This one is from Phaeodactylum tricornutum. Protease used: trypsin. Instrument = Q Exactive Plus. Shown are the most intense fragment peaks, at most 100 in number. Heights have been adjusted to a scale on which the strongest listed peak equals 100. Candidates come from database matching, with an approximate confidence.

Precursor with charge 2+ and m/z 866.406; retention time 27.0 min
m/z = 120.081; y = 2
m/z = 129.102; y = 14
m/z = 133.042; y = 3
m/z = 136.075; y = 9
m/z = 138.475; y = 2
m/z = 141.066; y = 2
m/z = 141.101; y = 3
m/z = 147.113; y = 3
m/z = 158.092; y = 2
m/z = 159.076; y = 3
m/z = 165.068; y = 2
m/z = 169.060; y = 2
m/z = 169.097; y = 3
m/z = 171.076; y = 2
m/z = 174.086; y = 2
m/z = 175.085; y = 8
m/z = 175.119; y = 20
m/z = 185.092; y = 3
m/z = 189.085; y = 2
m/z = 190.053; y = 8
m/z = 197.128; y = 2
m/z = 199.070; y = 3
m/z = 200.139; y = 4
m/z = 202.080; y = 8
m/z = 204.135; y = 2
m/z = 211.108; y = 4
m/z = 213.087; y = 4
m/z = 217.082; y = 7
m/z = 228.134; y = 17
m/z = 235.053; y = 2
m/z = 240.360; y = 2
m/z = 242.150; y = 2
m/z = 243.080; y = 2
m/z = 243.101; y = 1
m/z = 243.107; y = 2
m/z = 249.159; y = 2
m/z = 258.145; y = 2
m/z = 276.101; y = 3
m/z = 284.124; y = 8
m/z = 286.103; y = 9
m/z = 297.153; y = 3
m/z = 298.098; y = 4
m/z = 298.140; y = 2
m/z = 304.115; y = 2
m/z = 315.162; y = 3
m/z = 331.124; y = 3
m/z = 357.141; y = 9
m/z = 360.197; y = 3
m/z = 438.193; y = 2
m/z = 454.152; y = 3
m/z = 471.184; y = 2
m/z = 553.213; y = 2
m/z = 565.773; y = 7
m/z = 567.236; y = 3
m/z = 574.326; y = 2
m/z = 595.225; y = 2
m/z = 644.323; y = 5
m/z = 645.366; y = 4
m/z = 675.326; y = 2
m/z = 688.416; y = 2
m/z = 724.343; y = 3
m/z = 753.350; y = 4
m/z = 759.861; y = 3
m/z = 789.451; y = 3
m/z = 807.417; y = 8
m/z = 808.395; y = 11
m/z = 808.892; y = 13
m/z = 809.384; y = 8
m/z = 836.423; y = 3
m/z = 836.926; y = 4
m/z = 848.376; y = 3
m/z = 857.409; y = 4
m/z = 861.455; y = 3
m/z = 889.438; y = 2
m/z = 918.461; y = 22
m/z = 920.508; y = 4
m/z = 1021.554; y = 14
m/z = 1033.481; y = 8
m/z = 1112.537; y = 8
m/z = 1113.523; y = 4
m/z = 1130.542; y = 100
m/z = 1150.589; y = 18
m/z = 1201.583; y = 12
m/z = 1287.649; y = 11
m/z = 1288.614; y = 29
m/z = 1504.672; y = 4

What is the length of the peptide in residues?
It contains 17 residues.

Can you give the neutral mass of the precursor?
Multiplying (m/z − 1.00728) by 2 gives a neutral mass of 1730.797 Da.

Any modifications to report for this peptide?
No, none to report.

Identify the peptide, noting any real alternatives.
LNSESAPDGSEATLANR - 90%

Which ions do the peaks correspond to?
- 141.066: SA-H2O internal
- 141.101: AP-CO internal
- 158.092: y1-NH3
- 159.076: SA internal
- 169.097: AP internal
- 174.086: NS-CO internal
- 175.119: y1
- 185.092: PD-CO internal
- 189.085: SE-CO internal
- 199.070: SE-H2O internal
- 200.139: a2
- 202.080: NS internal
- 211.108: b2-NH3
- 213.087: PD internal
- 217.082: SE internal
- 228.134: b2
- 284.124: APD internal
- 286.103: SES-H2O internal
- 297.153: b3-H2O
- 298.140: b3-NH3
- 304.115: SES internal
- 315.162: b3
- 331.124: NSE internal
- 357.141: PDGS internal
- 360.197: y3
- 565.773: y11²⁺
- 574.326: y5
- 645.366: y6
- 857.409: p-H2O²⁺
- 861.455: y8
- 918.461: y9
- 1033.481: y10
- 1112.537: y11-H2O
- 1113.523: y11-NH3
- 1130.542: y11
- 1201.583: y12
- 1288.614: y13
- 1504.672: y15